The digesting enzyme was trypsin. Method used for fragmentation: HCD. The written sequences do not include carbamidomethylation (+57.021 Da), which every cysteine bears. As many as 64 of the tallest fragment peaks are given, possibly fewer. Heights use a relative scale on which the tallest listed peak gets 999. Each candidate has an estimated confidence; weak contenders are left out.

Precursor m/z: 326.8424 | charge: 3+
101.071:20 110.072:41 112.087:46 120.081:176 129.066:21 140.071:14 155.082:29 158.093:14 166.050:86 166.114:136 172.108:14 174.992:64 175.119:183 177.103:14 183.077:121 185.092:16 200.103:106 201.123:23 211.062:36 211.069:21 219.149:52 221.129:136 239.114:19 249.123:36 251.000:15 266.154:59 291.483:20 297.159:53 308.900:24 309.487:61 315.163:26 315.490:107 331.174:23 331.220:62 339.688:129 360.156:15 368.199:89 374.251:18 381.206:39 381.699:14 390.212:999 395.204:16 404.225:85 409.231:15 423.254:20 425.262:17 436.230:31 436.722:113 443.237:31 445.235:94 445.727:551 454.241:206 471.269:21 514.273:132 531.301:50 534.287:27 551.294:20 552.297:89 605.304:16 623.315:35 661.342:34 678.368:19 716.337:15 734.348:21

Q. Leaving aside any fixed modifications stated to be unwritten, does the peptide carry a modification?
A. Modifications to report: none.

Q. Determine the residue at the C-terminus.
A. Arginine, written R.

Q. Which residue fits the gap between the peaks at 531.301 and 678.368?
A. Difference 147.067, in line with phenylalanine (F) (residue mass 147.068).

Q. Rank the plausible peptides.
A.
- AQTFAERR, probability 99%

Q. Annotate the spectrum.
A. 390.212 -> y6++ | 445.727 -> y7-NH3++ | 454.241 -> y7++ | 175.119 -> y1 | 120.081 -> immonium F | 221.129 -> internal TF-CO | 166.114 -> y2++ | 514.273 -> y4-NH3 | 339.688 -> y5++ | 183.077 -> b2-NH3 | 200.103 -> b2 | 445.235 -> y7-H2O++ | 331.220 -> y2 | 266.154 -> y4++ | 531.301 -> y4 | 112.087 -> immonium R-NH3 | 381.206 -> y6-H2O++ | 249.123 -> internal TF | 661.342 -> y5-NH3 | 443.237 -> y3-NH3 | 331.174 -> y5-NH3++ | 101.071 -> immonium Q | 678.368 -> y5 | 158.093 -> y1-NH3 | 381.699 -> y6-NH3++ | 172.108 -> a2

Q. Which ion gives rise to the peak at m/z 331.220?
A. m/z 331.220 = y2; the last 2 residues (RR), charge 1+.

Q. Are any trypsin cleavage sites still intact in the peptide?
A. Missed cleavages: 1; C-terminal to R7.

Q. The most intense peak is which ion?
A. The peak at m/z 390.212 comes from y6++, that is, the last 6 residues (TFAERR), charge 2+.